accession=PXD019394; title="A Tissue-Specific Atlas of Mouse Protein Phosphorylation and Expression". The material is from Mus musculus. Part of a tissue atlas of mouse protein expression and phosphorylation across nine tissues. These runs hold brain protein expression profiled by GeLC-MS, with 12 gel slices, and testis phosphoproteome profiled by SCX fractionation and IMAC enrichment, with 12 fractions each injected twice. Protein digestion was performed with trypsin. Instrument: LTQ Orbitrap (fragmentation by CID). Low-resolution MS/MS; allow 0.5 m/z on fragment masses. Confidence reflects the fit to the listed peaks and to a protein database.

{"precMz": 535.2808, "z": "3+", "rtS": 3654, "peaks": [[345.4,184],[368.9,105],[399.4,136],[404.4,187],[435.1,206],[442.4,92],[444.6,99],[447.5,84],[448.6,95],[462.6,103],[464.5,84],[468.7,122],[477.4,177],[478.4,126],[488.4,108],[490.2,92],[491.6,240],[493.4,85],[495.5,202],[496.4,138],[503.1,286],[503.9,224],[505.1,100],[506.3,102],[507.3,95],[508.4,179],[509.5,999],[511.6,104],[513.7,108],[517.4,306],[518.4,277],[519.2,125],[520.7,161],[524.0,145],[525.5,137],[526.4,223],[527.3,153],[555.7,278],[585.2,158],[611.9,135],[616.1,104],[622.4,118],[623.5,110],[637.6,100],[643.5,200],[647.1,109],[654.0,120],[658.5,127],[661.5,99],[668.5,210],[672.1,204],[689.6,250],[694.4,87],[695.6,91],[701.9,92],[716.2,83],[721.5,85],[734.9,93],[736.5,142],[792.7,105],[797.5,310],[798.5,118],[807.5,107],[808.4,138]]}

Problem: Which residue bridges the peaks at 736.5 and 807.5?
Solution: The step is 71.0; alanine (A) has residue mass 71.0 and matches it.

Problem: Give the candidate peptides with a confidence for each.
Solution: IGPNIQLAEC[Carbamidomethyl]YGLR, near certain, 99%

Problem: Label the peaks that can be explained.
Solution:
- y3, 345.4
- b7²⁺, 368.9
- b8²⁺, 404.4
- y7²⁺, 435.1
- b5-H2O, 477.4
- y8²⁺, 491.6
- b5, 495.5
- y4, 508.4
- y9²⁺, 555.7
- y10²⁺, 611.9
- y5, 668.5
- b7, 736.5
- y6, 797.5
- y6 M+1, 798.5
- b8, 807.5

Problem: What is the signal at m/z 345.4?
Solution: The identity of the m/z 345.4 peak is y3: the last 3 residues (GLR), charge 1+.

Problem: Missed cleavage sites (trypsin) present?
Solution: Missed cleavages: none.

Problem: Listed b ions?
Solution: b5, b7 and b8.